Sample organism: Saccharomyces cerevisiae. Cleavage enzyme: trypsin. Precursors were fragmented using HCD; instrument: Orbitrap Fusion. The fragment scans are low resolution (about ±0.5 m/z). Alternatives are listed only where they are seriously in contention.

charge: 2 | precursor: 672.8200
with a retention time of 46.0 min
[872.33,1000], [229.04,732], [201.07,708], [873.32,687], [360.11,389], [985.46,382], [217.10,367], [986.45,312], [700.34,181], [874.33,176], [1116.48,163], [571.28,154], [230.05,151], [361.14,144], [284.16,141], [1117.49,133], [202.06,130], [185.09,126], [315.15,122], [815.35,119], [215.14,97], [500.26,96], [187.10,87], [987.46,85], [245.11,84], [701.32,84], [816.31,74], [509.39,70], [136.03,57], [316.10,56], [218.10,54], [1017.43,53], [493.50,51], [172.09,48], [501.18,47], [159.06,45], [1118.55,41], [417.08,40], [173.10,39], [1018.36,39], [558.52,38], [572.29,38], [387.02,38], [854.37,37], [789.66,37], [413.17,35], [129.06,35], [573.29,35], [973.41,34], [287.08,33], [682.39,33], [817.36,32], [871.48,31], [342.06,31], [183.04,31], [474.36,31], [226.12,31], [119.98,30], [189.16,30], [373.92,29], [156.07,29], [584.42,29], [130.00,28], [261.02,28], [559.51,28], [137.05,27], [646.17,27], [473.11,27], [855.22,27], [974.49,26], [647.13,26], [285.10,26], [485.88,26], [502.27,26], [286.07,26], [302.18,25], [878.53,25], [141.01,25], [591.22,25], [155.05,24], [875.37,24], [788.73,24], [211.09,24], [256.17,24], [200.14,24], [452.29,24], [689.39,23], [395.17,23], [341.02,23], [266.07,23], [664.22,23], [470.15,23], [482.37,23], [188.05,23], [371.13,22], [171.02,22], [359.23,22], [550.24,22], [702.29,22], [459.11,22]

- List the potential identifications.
  DIMIGDEASEVR[Label:13C(6)15N(4)]
Reliability: 99%

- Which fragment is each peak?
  [(185.09, "y1"), (201.07, "a2"), (211.09, "b2-H2O"), (229.04, "b2"), (284.16, "y2"), (360.11, "b3"), (395.17, "y3-H2O"), (413.17, "y3"), (473.11, "b4"), (500.26, "y4"), (571.28, "y5"), (572.29, "y5 iso1"), (682.39, "y6-H2O"), (700.34, "y6"), (701.32, "y6 iso1"), (815.35, "y7"), (816.31, "y7 iso1"), (854.37, "y8-H2O"), (872.33, "y8"), (873.32, "y8 iso1"), (985.46, "y9"), (1116.48, "y10"), (1117.49, "y10 iso1")]

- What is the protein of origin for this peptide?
  Actin-related protein 2 (ARP2, P32381), residues 53 to 64.